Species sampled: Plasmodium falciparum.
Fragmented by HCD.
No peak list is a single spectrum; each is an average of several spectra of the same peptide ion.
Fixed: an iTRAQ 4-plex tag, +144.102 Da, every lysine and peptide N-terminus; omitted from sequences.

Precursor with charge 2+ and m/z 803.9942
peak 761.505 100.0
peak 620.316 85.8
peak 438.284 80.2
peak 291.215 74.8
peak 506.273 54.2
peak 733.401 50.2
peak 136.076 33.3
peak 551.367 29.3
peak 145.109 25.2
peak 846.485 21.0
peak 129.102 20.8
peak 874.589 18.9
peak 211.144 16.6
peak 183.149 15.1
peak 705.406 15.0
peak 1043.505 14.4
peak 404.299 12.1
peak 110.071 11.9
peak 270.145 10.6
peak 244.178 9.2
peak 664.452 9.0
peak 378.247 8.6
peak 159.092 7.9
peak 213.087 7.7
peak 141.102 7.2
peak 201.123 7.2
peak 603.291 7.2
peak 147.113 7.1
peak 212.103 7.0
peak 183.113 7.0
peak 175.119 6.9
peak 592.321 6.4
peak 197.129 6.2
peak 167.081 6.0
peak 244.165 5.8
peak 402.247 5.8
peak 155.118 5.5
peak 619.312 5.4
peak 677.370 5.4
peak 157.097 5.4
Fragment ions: 145.109 -> whole tag; 183.149 -> internal-IP-CO; 211.144 -> internal-IP; 244.178 -> b1; 291.215 -> y1; 438.284 -> y2; 506.273 -> b3; 551.367 -> y3; 592.321 -> a4; 603.291 -> b4-NH3; 620.316 -> b4; 664.452 -> y4; 705.406 -> a5; 733.401 -> b5; 761.505 -> y5; 846.485 -> b6; 874.589 -> y6
Candidates, best first:
#1 VFDNIIPLIFK | secure, 99%
Modifications: only the fixed ones; Matched intensity: 74%; Bond coverage: 9 of 10; Stretches of unproven order: F2-D3